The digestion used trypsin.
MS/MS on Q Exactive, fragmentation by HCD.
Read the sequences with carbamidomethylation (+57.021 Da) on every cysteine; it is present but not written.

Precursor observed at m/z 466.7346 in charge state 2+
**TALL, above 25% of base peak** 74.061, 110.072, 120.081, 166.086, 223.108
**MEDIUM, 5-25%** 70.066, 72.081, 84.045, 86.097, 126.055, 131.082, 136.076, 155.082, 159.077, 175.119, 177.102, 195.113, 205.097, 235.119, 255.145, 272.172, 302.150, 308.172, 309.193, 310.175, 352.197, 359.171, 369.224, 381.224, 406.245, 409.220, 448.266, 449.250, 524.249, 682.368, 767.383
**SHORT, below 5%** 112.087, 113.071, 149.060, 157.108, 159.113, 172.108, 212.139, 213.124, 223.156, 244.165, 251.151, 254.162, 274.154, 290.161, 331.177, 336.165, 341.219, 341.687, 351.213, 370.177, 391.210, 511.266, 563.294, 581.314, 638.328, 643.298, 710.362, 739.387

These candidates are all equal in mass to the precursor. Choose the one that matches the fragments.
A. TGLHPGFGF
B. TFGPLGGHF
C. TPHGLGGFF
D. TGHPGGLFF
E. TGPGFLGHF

Answer: A

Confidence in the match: 0.98
What each peak is: 70.07: imm. P, 74.06: a1, 86.10: imm. L/I, 110.07: imm. H, 120.08: imm. F, 131.08: a2, 155.08: PG internal, 159.08: b2, 166.09: y1, 205.10: y2-H2O, 223.11: y2, 223.16: LH-CO internal, 235.12: HP internal, 244.17: a3, 251.15: LH internal, 302.15: PGF internal, 308.17: GLH internal, 359.17: PGFG internal, 370.18: y3, 381.22: a4, 391.21: b4-H2O, 409.22: b4, 524.25: y5, 563.29: b6, 682.37: a7, 710.36: b7, 739.39: a8, 767.38: b8